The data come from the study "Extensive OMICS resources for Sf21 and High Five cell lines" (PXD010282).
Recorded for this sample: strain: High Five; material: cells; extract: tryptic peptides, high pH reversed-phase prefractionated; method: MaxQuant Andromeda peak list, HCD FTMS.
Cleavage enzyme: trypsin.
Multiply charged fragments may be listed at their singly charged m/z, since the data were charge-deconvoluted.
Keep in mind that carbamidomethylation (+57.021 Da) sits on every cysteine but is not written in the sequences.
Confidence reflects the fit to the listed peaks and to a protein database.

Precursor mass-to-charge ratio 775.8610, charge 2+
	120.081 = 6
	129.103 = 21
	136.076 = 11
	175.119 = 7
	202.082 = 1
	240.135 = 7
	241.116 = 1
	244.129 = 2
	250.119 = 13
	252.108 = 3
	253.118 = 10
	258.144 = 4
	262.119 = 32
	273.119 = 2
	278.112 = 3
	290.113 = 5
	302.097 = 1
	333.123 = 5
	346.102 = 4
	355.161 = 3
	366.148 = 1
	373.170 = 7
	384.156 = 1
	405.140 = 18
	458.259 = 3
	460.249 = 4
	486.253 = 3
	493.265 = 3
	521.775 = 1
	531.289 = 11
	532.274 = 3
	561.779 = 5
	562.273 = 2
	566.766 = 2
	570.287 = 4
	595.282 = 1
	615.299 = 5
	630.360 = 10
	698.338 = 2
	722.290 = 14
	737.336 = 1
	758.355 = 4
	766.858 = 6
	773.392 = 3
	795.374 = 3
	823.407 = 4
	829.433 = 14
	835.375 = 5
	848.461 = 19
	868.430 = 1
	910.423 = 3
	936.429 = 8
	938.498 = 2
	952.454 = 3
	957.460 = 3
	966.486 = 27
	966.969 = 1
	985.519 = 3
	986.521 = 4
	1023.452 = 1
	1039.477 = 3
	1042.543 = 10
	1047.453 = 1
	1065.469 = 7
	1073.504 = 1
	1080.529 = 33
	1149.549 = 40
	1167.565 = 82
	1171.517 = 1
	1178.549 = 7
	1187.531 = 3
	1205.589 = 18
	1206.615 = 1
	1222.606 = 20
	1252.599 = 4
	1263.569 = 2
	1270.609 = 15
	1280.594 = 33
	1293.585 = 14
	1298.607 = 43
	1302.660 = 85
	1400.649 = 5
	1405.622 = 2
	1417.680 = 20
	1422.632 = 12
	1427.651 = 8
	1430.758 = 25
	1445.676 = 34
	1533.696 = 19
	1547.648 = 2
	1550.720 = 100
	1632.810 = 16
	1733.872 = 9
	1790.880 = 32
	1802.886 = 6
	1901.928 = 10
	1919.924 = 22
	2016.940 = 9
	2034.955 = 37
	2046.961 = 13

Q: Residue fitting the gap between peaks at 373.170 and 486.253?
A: They sit 113.083 apart, and that matches leucine or isoleucine (L/I) (residue mass 113.084).

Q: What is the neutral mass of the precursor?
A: With 1.00728 as the proton mass, (m/z − 1.00728) × 2 = 1549.707 Da.

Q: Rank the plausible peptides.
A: KEDIETLHNSMFS
Confidence: confident

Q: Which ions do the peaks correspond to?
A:
- 120.081: immonium F
- 240.135: b2-H2O
- 241.116: b2-NH3
- 253.118: y2
- 258.144: b2
- 333.123: internal NSM
- 355.161: b3-H2O
- 366.148: y3-H2O
- 373.170: b3
- 384.156: y3
- 458.259: a4
- 486.253: b4
- 615.299: b5
- 698.338: b6-H2O
- 722.290: y6
- 766.858: p-H2O²⁺
- 829.433: b7
- 835.375: y7
- 936.429: y8
- 938.498: a8
- 966.486: b8
- 1047.453: y9-H2O
- 1065.469: y9
- 1080.529: b9
- 1149.549: b10-H2O
- 1167.565: b10
- 1178.549: y10
- 1270.609: a11
- 1280.594: b11-H2O
- 1293.585: y11
- 1298.607: b11
- 1417.680: a12
- 1422.632: y12
- 1427.651: b12-H2O
- 1445.676: b12
- 1550.720: p

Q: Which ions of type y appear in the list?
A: y2, y3, y6, y7, y8, y9, y10, y11 and y12.